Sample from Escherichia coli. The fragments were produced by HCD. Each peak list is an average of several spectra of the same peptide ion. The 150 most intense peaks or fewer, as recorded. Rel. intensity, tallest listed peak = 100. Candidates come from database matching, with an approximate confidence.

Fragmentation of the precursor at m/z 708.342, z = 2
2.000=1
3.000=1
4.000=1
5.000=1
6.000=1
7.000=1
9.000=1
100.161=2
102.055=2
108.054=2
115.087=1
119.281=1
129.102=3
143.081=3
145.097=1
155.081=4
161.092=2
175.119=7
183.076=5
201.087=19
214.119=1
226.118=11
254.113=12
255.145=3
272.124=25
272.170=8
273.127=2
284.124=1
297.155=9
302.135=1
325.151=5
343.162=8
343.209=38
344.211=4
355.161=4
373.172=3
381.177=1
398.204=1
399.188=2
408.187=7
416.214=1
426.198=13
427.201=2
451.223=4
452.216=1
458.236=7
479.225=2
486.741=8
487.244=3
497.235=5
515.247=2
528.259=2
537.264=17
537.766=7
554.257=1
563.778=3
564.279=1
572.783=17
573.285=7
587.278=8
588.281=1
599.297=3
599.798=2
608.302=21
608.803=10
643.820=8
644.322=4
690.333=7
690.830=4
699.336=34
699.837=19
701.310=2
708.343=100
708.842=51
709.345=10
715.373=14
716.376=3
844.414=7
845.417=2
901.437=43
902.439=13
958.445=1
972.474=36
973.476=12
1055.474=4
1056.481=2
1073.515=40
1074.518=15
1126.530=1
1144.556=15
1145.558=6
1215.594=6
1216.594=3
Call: EAAATAGEKEDAPR [firm, 99%]
Molecular formula: C57H94N18O24; Protein match: RNA chaperone ProQ (proQ, P45577); Residues: 123-136; Taxon: Escherichia coli
Assigned peaks: 708.343 parent^2+; 708.842 parent^2+ isotope; 901.437 y8; 343.209 y3; 972.474 y9; 699.336 parent-H2O^2+; 272.124 b3; 608.302 y12^2+; 699.837 parent-H2O^2+ isotope; 201.087 b2; 537.264 y10^2+; 572.783 y11^2+; 715.373 y6; 902.439 y8 isotope; 426.198 b5-H2O; 973.476 y9 isotope; 254.113 b3-H2O; 608.803 y12^2+ isotope; 709.345 parent^2+ 2nd isotope; 587.278 y5; 343.162 b4; 272.170 y2; 486.741 y9^2+; 643.820 y13^2+; 573.285 y11^2+ isotope; 458.236 y4; 175.119 y1; 844.414 y7; 537.766 y10^2+ isotope; 1215.594 y12; 497.235 b6-H2O; 325.151 b4-H2O; 183.076 b2-H2O; 644.322 y13^2+ isotope; 344.211 y3 isotope; 451.223 y8^2+; 355.161 internal KED-H2O; 599.297 y12-H2O^2+; 487.244 a6; 563.778 y11-H2O^2+; 255.145 y2-NH3; 716.376 y6 isotope; 1216.594 y12 isotope; 143.081 internal AA; 373.172 internal KED; 102.055 a1; 515.247 b6; 528.259 y10-H2O^2+; 701.310 b8; 845.417 y7 isotope; 427.201 b5-H2O isotope; 599.798 y12-H2O^2+ isotope; 273.127 b3 isotope; 554.257 b7-H2O; 214.119 internal AAA; 588.281 y5 isotope; 564.279 y11-H2O^2+ isotope; 115.087 internal AA-CO; 284.124 internal DAP; 958.445 b10